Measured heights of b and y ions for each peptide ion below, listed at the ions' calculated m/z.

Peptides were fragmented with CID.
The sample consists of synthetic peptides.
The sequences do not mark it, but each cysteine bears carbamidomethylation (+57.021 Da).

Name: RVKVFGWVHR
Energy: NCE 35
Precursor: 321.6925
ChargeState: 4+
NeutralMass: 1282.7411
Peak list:
156.59 ... 16.1 [y2^2]
161.78 ... 0.3 [b4^3]
175.12 ... 24.6 [y1]
192.64 ... 1.6 [b3^2]
199.78 ... 0.6 [y4^3]
206.13 ... 8.7 [y3^2]
242.17 ... 42.9 [b4^2]
256.18 ... 18.5 [b2]
267.81 ... 8.5 [y6^3]
291.84 ... 5.3 [b7^3]
299.17 ... 13.1 [y4^2]
300.83 ... 46.8 [y7^3]
312.18 ... 74.3 [y2]
315.71 ... 25.3 [b5^2]
327.68 ... 34.0 [y5^2]
343.53 ... 2.6 [y8^3]
370.55 ... 6.2 [b9^3]
376.55 ... 10.4 [y9^3]
384.27 ... 71.8 [b3]
401.21 ... 100.0 [y6^2]
411.25 ... 28.3 [y3]
437.26 ... 13.7 [b7^2]
450.75 ... 19.7 [y7^2]
483.34 ... 3.4 [b4]
486.79 ... 3.4 [b8^2]
514.79 ... 2.7 [y8^2]
555.32 ... 0.2 [b9^2]
597.33 ... 6.2 [y4]
630.41 ... 0.3 [b5]
654.35 ... 4.6 [y5]
687.43 ... 0.1 [b6]
801.42 ... 0.2 [y6]
$$$$

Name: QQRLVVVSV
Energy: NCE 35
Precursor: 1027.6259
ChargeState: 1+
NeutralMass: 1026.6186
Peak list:
403.26 ... 0.7 [y4]
413.23 ... 14.3 [b3]
502.32 ... 1.0 [y5]
526.31 ... 12.3 [b4]
615.41 ... 0.7 [y6]
625.38 ... 13.8 [b5]
724.45 ... 19.7 [b6]
771.51 ... 30.1 [y7]
823.51 ... 43.8 [b7]
899.57 ... 9.5 [y8]
910.55 ... 100.0 [b8]
$$$$

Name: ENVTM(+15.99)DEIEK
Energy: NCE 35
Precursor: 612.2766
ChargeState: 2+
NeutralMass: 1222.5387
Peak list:
244.09 ... 8.1 [b2]
276.16 ... 15.3 [y2]
317.16 ... 0.3 [y5^2]
343.16 ... 6.6 [b3]
389.24 ... 13.8 [y3]
441.20 ... 27.8 [y7^2]
444.21 ... 1.9 [b4]
490.73 ... 19.6 [y8^2]
518.28 ... 10.0 [y4]
547.76 ... 5.3 [y9^2]
591.24 ... 3.5 [b5]
633.31 ... 57.6 [y5]
706.27 ... 1.8 [b6]
780.34 ... 42.7 [y6]
835.31 ... 1.6 [b7]
881.39 ... 100.0 [y7]
948.40 ... 4.7 [b8]
980.46 ... 14.3 [y8]
1077.44 ... 4.4 [b9]
1094.50 ... 2.6 [y9]
$$$$

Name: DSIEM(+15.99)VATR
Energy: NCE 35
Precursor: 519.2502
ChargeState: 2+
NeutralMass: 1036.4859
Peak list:
175.12 ... 16.5 [y1]
203.07 ... 6.0 [b2]
276.17 ... 51.9 [y2]
297.16 ... 1.0 [y5^2]
316.15 ... 8.8 [b3]
347.20 ... 52.9 [y3]
361.68 ... 7.4 [y6^2]
418.22 ... 80.0 [y7^2]
445.19 ... 13.3 [b4]
446.27 ... 32.3 [y4]
461.74 ... 7.7 [y8^2]
592.23 ... 10.6 [b5]
593.31 ... 50.1 [y5]
691.30 ... 19.7 [b6]
722.35 ... 100.0 [y6]
762.33 ... 27.1 [b7]
835.43 ... 14.4 [y7]
863.38 ... 12.0 [b8]
922.47 ... 0.2 [y8]
$$$$

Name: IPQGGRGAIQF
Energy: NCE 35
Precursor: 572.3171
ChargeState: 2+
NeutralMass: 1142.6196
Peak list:
166.09 ... 1.3 [y1]
211.14 ... 2.4 [b2]
294.14 ... 5.2 [y2]
305.18 ... 0.3 [b6^2]
339.20 ... 2.0 [b3]
346.20 ... 0.1 [y6^2]
369.21 ... 1.8 [b8^2]
396.22 ... 1.2 [b4]
403.22 ... 0.3 [y8^2]
407.23 ... 3.1 [y3]
425.75 ... 4.9 [b9^2]
453.25 ... 0.3 [b5]
467.25 ... 7.4 [y9^2]
478.27 ... 0.4 [y4]
489.78 ... 45.0 [b10^2]
515.78 ... 100.0 [y10^2]
535.29 ... 1.2 [y5]
609.35 ... 1.7 [b6]
666.37 ... 0.6 [b7]
691.39 ... 0.7 [y6]
737.41 ... 7.0 [b8]
748.41 ... 2.8 [y7]
805.43 ... 14.2 [y8]
850.49 ... 18.0 [b9]
933.49 ... 11.5 [y9]
978.55 ... 2.4 [b10]
1030.54 ... 1.8 [y10]
$$$$

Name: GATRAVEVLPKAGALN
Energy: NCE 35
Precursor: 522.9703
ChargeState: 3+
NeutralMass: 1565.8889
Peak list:
229.13 ... 0.7 [b5^2]
230.11 ... 0.5 [b3]
246.14 ... 1.2 [y2]
278.66 ... 0.3 [b6^2]
287.17 ... 0.1 [y6^2]
317.18 ... 0.3 [y3]
335.70 ... 18.6 [y7^2]
343.19 ... 0.9 [b7^2]
374.20 ... 0.4 [y4]
386.21 ... 0.6 [b4]
392.72 ... 27.7 [b8^2]
441.77 ... 2.8 [y9^2]
445.24 ... 1.3 [y5]
449.26 ... 85.9 [b9^2]
457.25 ... 1.4 [b5]
497.79 ... 2.0 [b10^2]
506.30 ... 2.1 [y10^2]
556.32 ... 1.9 [b6]
561.84 ... 0.2 [b11^2]
573.34 ... 0.7 [y6]
591.35 ... 0.1 [y12^2]
597.35 ... 1.6 [b12^2]
625.86 ... 1.5 [b13^2]
661.38 ... 8.0 [b14^2]
670.39 ... 100.0 [y7]
685.36 ... 4.0 [b7]
717.92 ... 46.7 [b15^2]
719.92 ... 1.3 [y14^2]
755.44 ... 0.1 [y15^2]
783.47 ... 3.2 [y8]
784.43 ... 23.9 [b8]
882.54 ... 0.8 [y9]
897.52 ... 17.5 [b9]
994.57 ... 0.1 [b10]
1011.58 ... 0.1 [y10]
$$$$

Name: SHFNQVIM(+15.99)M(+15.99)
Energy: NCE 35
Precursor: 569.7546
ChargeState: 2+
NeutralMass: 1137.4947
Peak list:
166.05 ... 4.7 [y1]
225.10 ... 2.3 [b2]
243.61 ... 0.2 [b4^2]
313.09 ... 71.0 [y2]
357.17 ... 0.3 [b6^2]
372.17 ... 11.2 [b3]
413.71 ... 1.3 [b7^2]
426.17 ... 50.5 [y3]
486.21 ... 5.6 [b4]
487.23 ... 8.9 [b8^2]
525.24 ... 17.6 [y4]
526.24 ... 3.9 [y8^2]
614.27 ... 19.0 [b5]
653.30 ... 3.9 [y5]
713.34 ... 57.4 [b6]
767.34 ... 2.1 [y6]
826.42 ... 100.0 [b7]
914.41 ... 2.5 [y7]
973.46 ... 32.1 [b8]
$$$$

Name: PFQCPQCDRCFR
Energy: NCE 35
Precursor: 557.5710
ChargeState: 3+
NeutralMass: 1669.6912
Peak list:
175.12 ... 0.4 [y1]
245.13 ... 9.9 [b2]
319.66 ... 4.5 [y4^2]
322.19 ... 0.4 [y2]
373.19 ... 7.1 [b3]
377.18 ... 0.7 [y5^2]
457.19 ... 1.4 [y6^2]
482.22 ... 1.2 [y3]
521.22 ... 1.2 [y7^2]
533.22 ... 3.9 [b4]
569.75 ... 26.2 [y8^2]
595.25 ... 0.4 [b9^2]
630.27 ... 0.2 [b5]
638.32 ... 3.5 [y4]
649.76 ... 49.6 [y9^2]
675.26 ... 0.5 [b10^2]
713.79 ... 100.0 [y10^2]
748.80 ... 0.2 [b11^2]
753.35 ... 0.1 [y5]
758.33 ... 0.5 [b6]
787.33 ... 56.4 [y11^2]
913.38 ... 0.1 [y6]
918.36 ... 0.1 [b7]
1033.39 ... 1.2 [b8]
1138.49 ... 0.1 [y8]
$$$$

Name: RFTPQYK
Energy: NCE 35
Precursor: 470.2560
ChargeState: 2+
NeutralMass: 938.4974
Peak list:
147.11 ... 9.1 [y1]
268.15 ... 0.8 [y4^2]
304.18 ... 4.3 [b2]
310.18 ... 39.8 [y2]
315.67 ... 2.7 [b5^2]
397.20 ... 2.7 [b6^2]
405.22 ... 24.4 [b3]
438.23 ... 4.1 [y3]
502.28 ... 1.0 [b4]
535.29 ... 16.5 [y4]
630.34 ... 100.0 [b5]
636.34 ... 2.4 [y5]
783.40 ... 5.2 [y6]
793.40 ... 49.6 [b6]
$$$$

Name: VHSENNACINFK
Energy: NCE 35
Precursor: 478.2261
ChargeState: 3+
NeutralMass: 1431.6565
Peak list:
147.11 ... 0.5 [y1]
227.11 ... 0.1 [b4^2]
237.13 ... 1.4 [b2]
261.16 ... 1.5 [y4^2]
284.13 ... 1.0 [b5^2]
294.18 ... 2.5 [y2]
324.17 ... 4.3 [b3]
341.15 ... 21.9 [b6^2]
341.17 ... 21.9 [y5^2]
376.67 ... 71.7 [b7^2]
376.69 ... 71.7 [y6^2]
408.22 ... 13.3 [y3]
433.71 ... 2.0 [y7^2]
453.21 ... 0.6 [b4]
456.69 ... 19.3 [b8^2]
490.73 ... 1.3 [y8^2]
513.23 ... 4.8 [b9^2]
521.31 ... 33.8 [y4]
555.26 ... 0.3 [y9^2]
567.25 ... 2.7 [b5]
570.25 ... 2.4 [b10^2]
598.77 ... 13.7 [y10^2]
643.78 ... 3.0 [b11^2]
667.30 ... 0.2 [y11^2]
681.30 ... 100.0 [b6]
681.34 ... 100.0 [y5]
752.33 ... 14.6 [b7]
752.38 ... 14.6 [y6]
866.42 ... 0.3 [y7]
912.36 ... 0.8 [b8]
1025.45 ... 0.1 [b9]
1139.49 ... 0.1 [b10]
$$$$

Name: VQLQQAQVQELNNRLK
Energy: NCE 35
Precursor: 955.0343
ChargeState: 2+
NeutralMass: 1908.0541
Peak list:
341.22 ... 5.0 [b3]
416.30 ... 3.9 [y3]
469.28 ... 6.7 [b4]
530.34 ... 11.5 [y4]
557.32 ... 1.5 [y9^2]
597.34 ... 8.5 [b5]
621.35 ... 1.2 [y10^2]
644.38 ... 32.5 [y5]
656.87 ... 4.0 [y11^2]
668.37 ... 12.9 [b6]
720.90 ... 10.7 [y12^2]
757.47 ... 45.3 [y6]
784.93 ... 20.8 [y13^2]
796.43 ... 12.1 [b7]
825.44 ... 6.6 [b14^2]
841.47 ... 100.0 [y14^2]
881.98 ... 10.3 [b15^2]
886.51 ... 47.3 [y7]
895.50 ... 17.1 [b8]
905.50 ... 14.7 [y15^2]
1014.57 ... 77.4 [y8]
1023.56 ... 6.0 [b9]
1113.64 ... 54.1 [y9]
1152.60 ... 11.7 [b10]
1241.70 ... 49.2 [y10]
1265.68 ... 7.3 [b11]
1312.73 ... 62.2 [y11]
1379.73 ... 2.4 [b12]
1440.79 ... 30.4 [y12]
1493.77 ... 1.2 [b13]
1568.85 ... 10.8 [y13]
1649.87 ... 4.6 [b14]
1681.93 ... 8.9 [y14]
1762.96 ... 1.8 [b15]
$$$$